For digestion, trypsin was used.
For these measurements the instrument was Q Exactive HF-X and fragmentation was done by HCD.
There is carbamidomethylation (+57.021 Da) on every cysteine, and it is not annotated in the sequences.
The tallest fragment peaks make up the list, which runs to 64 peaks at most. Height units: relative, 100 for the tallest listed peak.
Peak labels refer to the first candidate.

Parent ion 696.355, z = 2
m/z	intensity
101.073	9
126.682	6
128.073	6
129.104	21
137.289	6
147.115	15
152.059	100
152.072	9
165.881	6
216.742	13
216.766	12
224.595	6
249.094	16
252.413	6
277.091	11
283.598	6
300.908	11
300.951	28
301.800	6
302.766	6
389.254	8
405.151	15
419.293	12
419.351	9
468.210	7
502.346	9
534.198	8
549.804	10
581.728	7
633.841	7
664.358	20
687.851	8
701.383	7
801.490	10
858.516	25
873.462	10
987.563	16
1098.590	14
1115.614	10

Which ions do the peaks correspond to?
{"y1": 147.115, "y3": 389.254, "y4": 502.346, "y7": 801.490, "y8": 858.516, "y9": 987.563, "y10": 1115.614, "b2": 277.091, "b3": 405.151, "b4": 534.198, "y1-H2O": 129.104, "y10-NH3": 1098.590, "y10-NH3++": 549.804, "a2": 249.094, "p-CH4SO++": 664.358, "p-NH3++": 687.851, "Q immonium": 101.073}

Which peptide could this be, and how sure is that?
M(ox)EQEGAVELNKK
Est. probability: 0.99

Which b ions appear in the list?
b2, b3 and b4.

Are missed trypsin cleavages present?
Yes: after K11 (1 in all).

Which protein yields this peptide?
Ribonuclease R (rnr, A0A5F0MHQ2, Carnobacterium divergens), residues 50 to 61.